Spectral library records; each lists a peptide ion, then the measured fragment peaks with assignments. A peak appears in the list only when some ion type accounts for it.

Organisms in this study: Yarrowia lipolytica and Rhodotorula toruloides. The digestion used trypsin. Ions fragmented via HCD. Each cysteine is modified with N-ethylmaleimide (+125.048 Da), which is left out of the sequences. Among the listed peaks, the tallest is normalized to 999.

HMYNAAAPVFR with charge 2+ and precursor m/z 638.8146
BEGIN PEAKS
picco 110.071: 301 (immonium H)
picco 175.118: 105 (y(1))
picco 241.111: 100 (a(2))
picco 269.107: 512 (b(2))
picco 414.159: 114 (b(3)-H2O)
picco 432.171: 75 (b(3))
picco 518.308: 88 (y(4))
picco 629.813: 168 (precursor-H2O^2)
picco 660.385: 118 (y(6))
picco 731.418: 112 (y(7))
picco 845.463: 288 (y(8))
picco 1008.526: 999 (y(9))
picco 1139.567: 375 (y(10))
END PEAKS
ID confidence: 99%

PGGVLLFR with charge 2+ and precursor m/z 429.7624
BEGIN PEAKS
picco 120.080: 13 (immonium F)
picco 127.086: 50 (a(2))
picco 155.081: 130 (b(2))
picco 175.119: 68 (y(1))
picco 212.102: 117 (b(3))
picco 283.176: 150 (a(4))
picco 305.161: 21 (y(2)-NH3)
picco 311.171: 119 (b(4))
picco 322.187: 42 (y(2))
picco 327.203: 12 (int GGVL)
picco 396.261: 23 (a(5))
picco 418.244: 14 (y(3)-NH3)
picco 424.255: 35 (b(5))
picco 435.271: 108 (y(3))
picco 537.340: 10 (b(6))
picco 548.355: 285 (y(4))
picco 647.423: 53 (y(5))
picco 704.444: 300 (y(6))
picco 761.465: 999 (y(7))
END PEAKS
ID confidence: 99%